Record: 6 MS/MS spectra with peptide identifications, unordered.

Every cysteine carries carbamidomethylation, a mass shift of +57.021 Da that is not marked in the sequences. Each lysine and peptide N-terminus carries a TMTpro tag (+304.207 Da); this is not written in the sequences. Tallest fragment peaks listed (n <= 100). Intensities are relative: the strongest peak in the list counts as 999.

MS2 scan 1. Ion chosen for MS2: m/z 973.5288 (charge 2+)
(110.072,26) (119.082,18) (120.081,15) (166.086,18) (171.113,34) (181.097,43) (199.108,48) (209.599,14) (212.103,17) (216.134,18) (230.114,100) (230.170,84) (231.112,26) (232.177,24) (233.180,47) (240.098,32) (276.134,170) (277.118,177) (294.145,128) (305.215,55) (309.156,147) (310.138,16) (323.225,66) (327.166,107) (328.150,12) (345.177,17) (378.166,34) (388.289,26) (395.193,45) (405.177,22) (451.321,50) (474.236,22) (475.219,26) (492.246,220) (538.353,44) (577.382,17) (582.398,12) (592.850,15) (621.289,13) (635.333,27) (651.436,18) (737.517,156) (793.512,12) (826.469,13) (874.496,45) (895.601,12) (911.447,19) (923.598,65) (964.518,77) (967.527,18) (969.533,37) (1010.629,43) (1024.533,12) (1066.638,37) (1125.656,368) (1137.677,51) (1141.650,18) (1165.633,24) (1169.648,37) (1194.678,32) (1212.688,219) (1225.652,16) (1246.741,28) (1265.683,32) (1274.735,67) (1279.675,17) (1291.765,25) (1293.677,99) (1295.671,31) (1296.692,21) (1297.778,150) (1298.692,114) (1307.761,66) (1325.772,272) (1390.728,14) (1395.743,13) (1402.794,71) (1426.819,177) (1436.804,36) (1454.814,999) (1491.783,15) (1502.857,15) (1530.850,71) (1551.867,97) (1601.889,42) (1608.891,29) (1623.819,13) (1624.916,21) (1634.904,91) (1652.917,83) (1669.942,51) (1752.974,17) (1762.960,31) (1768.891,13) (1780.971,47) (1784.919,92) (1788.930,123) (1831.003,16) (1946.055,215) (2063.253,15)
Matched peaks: 120.081 Imm-F, 166.086 y1, 171.113 int. PT-28, 181.097 int. PT-18, 199.108 int. PT, 212.103 int. TQ-18, 230.114 int. TQ, 276.134 y2-18, 277.118 y2-17, 294.145 y2, 305.215 whole tag, 309.156 int. PTQ-18, 310.138 int. EPT-18, 327.166 int. PTQ, 328.150 int. EPT, 378.166 y3-17, 395.193 y3, 474.236 y4-18, 475.219 y4-17, 492.246 y4, 621.289 y5, 737.517 b1, 895.601 a2, 923.598 b2, 964.518 precursor-18^2+, 1010.629 b3, 1125.656 b4, 1194.678 b5-18, 1212.688 b5, 1297.778 a6, 1307.761 b6-18, 1325.772 b6, 1426.819 a7, 1436.804 b7-18, 1454.814 b7, 1551.867 b8, 1624.916 a9, 1634.904 b9-18, 1652.917 b9, 1752.974 a10, 1762.960 b10-18, 1780.971 b10, 1946.055 precursor
Peptide: KWSDSLEPTQF
Match confidence: 99%
Next best: nothing close
PTMs: only the fixed ones; Molecular formula: C77[13C]14H138N16[15N]4O26; Monoisotopic mass: 1945.0442 Da; Mass error: -0.6 ppm; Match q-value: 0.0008; Residues the ladder does not order: none

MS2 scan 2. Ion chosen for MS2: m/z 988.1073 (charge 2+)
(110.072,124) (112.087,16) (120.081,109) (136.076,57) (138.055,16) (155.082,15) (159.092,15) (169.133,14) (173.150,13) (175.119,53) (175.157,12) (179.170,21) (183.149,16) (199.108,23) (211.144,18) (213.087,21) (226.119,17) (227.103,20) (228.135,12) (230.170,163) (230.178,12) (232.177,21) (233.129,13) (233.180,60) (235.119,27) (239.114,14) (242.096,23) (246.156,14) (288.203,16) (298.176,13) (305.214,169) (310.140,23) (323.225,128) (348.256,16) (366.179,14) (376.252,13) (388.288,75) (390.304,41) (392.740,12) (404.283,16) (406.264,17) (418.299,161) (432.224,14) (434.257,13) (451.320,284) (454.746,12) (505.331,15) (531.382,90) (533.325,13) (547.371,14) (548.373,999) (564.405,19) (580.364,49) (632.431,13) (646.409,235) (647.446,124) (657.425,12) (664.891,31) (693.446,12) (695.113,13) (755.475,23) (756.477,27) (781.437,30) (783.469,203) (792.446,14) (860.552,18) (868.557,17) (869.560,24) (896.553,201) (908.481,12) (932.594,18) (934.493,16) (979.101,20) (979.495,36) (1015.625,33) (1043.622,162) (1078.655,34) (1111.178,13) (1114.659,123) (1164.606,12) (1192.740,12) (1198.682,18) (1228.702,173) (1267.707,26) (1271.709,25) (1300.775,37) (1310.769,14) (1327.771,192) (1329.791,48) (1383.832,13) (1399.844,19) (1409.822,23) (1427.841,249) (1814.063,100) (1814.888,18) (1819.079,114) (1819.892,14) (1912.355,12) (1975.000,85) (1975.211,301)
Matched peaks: 110.072 Imm-H, 120.081 Imm-F, 305.214 whole tag, 366.179 int. LDH, 390.304 a1, 418.299 b1, 432.224 int. FANV, 451.320 y1, 531.382 b2, 548.373 y2, 646.409 b3, 647.446 y3, 755.475 a4, 756.477 a4 M+1, 783.469 b4, 860.552 y5, 868.557 a5, 869.560 a5 M+1, 896.553 b5, 979.101 precursor-17^2+, 1015.625 a6, 1043.622 b6, 1078.655 y7, 1114.659 b7, 1228.702 b8, 1327.771 b9, 1409.822 b10-17
Peptide: LLDHLFANVVPK with an M+1 precursor
Match confidence: 99%
Next best: nothing close
PTMs: only the fixed ones; Molecular formula: C81[13C]14H154N18[15N]4O22; Monoisotopic mass: 1973.1959 Da; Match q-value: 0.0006; Residues the ladder does not order: none

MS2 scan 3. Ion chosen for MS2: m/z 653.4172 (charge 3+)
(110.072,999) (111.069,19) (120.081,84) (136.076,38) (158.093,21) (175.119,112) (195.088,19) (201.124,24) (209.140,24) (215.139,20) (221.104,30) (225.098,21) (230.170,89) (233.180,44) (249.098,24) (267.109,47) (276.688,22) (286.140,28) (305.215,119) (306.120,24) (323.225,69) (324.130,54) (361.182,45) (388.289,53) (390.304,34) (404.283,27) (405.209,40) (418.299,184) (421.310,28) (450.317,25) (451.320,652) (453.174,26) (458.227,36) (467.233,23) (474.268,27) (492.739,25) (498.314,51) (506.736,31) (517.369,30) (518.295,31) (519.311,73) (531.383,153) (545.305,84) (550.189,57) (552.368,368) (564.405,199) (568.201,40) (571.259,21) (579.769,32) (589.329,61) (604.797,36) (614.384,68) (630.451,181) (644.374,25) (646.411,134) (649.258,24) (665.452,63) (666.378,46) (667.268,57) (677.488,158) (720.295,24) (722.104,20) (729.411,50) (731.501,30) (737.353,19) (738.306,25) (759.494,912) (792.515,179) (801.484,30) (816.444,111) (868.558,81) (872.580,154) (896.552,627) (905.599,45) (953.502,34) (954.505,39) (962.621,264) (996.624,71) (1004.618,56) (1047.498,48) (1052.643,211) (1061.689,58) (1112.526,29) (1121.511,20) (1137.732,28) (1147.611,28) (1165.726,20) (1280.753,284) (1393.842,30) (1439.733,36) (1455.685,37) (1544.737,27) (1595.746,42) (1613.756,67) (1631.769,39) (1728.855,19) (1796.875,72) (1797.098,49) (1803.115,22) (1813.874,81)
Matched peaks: 110.072 Imm-H, 249.098 int. EH-18, 267.109 int. EH, 286.140 int. GID, 305.215 whole tag, 390.304 a1, 418.299 b1, 451.320 y1, 498.314 b6^2+, 531.383 b2, 564.405 y2, 630.451 b3, 677.488 y3, 731.501 a4, 759.494 b4, 792.515 y4, 868.558 a5, 896.552 b5, 905.599 y5, 962.621 y6, 1052.643 b7, 1061.689 y7, 1137.732 a8, 1165.726 b8, 1280.753 b9, 1393.842 b10
Peptide: ILVEHVGIDLLK with an M+1 precursor
Match confidence: 99%
Next best: nothing close
PTMs: only the fixed ones; Molecular formula: C79[13C]14H159N17[15N]4O23; Monoisotopic mass: 1956.2269 Da; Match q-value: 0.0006; Residues the ladder does not order: none

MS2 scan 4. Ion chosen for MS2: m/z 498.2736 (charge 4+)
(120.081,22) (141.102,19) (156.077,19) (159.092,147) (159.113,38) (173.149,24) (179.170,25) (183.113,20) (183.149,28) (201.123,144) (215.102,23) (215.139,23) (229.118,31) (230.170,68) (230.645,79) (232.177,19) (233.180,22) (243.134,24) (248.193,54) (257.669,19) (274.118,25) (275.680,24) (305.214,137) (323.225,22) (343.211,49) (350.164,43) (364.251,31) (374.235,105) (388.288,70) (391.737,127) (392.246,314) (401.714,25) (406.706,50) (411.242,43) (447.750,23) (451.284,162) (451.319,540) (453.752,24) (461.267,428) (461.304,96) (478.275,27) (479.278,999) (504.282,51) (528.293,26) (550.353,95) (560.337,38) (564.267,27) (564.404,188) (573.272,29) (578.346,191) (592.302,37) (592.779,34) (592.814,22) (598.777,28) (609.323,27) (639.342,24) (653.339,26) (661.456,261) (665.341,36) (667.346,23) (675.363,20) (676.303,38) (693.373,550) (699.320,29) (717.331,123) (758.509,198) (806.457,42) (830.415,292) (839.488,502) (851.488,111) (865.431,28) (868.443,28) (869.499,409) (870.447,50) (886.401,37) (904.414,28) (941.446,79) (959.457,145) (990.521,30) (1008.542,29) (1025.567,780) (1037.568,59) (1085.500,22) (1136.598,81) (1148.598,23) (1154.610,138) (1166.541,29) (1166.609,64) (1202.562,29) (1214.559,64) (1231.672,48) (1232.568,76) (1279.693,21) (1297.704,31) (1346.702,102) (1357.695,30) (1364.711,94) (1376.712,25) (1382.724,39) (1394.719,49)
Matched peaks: 159.092 Imm-W, 201.123 int. DL-28, 215.102 int. VD, 229.118 int. DL, 274.118 int. WS, 305.214 whole tag, 364.251 a1, 392.246 b1, 451.284 a2, 451.319 y1, 461.267 b2-18, 479.278 b2, 550.353 a3, 560.337 b3-18, 564.404 y2, 578.346 b3, 592.814 y7^2+, 661.456 y3, 675.363 b4-18, 693.373 b4, 758.509 y4, 806.457 b5, 941.446 b6-18, 959.457 b6, 1166.609 y7-18, 1214.559 b8-18, 1232.568 b8, 1279.693 y8-18, 1297.704 y8, 1394.719 y9-18
Peptide: SSVDLEWSPPLK with an aluminium ion in place of three protons (+23.958 Da); the site is not settled
Match confidence: 90%
Next best: nothing close

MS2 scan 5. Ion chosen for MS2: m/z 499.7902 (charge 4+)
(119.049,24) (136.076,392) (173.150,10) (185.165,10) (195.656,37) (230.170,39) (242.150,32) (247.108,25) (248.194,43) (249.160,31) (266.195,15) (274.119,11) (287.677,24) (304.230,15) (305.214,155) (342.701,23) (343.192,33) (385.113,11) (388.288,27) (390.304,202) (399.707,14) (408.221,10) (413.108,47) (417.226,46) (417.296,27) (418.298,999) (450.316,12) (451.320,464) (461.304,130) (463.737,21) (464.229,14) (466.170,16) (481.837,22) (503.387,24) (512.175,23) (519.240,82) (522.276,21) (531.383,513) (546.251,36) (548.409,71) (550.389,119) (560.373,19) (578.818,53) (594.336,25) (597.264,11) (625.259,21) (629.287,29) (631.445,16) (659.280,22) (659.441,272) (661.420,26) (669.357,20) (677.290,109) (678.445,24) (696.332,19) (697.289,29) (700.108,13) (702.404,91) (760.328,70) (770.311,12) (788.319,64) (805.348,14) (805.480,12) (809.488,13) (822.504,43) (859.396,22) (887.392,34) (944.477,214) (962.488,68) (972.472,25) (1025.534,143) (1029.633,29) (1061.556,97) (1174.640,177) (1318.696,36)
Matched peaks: 136.076 Imm-Y, 242.150 int. LQ, 305.214 whole tag, 390.304 a1, 413.108 int. E(+23.96)MQ, 418.298 b1, 451.320 y1, 503.387 a2, 512.175 int. VE(+23.96)MQ, 522.276 y6-18^2+, 531.383 b2, 550.389 y2, 578.818 y7-18^2+, 631.445 a3, 659.441 b3, 661.420 y3-17, 669.357 y8^2+, 678.445 y3, 805.480 b4-17, 809.488 y4, 822.504 b4, 944.477 y5-18, 962.488 y5, 1061.556 y6, 1174.640 y7, 1318.696 b8
Peptide: ILQYIVEMQVK plus an aluminium ion in place of three protons (+23.958 Da), site not determined
Match confidence: 90%
Next best: nothing close

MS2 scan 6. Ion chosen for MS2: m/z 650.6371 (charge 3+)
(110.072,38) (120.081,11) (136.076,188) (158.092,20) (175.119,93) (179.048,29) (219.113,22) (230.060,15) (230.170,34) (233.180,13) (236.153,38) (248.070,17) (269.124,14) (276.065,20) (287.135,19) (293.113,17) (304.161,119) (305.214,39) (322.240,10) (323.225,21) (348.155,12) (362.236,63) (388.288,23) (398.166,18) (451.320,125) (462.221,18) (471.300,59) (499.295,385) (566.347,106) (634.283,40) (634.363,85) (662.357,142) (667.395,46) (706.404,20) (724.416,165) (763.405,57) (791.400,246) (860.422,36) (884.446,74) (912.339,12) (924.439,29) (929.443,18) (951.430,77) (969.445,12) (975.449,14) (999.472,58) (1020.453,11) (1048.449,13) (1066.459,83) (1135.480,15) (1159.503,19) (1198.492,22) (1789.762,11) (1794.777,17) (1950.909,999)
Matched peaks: 110.072 Imm-H, 136.076 Imm-Y, 248.070 int. CN(+0.98)-28, 276.065 int. CN(+0.98), 293.113 int. YE, 305.214 whole tag, 362.236 b1, 451.320 y1, 471.300 a2, 499.295 b2, 566.347 y2, 634.363 a3, 662.357 b3, 667.395 y3, 706.404 y4-18, 724.416 y4, 763.405 a4, 791.400 b4, 884.446 y5, 951.430 b5, 975.449 precursor^2+, 999.472 y6, 1048.449 b6-18, 1066.459 b6, 1159.503 y7
Peptide: GHYECN(+0.98)CGTDK
Match confidence: 99%
Next best: nothing close
PTMs: deamidation on N6; Molecular formula: C68[13C]14H126N18[15N]4O28S2; Monoisotopic mass: 1948.8904 Da; Mass error: -0.5 ppm; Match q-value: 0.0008; Residues the ladder does not order: none

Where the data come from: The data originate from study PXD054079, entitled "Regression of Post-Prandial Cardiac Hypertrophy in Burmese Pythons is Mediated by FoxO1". The specimen is from Python bivittatus. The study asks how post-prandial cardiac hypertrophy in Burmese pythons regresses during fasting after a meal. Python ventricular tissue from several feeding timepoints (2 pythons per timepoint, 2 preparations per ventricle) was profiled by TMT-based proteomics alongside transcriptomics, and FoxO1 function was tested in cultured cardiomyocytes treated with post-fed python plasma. Protein cleavage by trypsin. Acquisition instrument: Q Exactive HF-X. Fragment peaks have been charge-reduced to 1+ wherever their charge could be determined.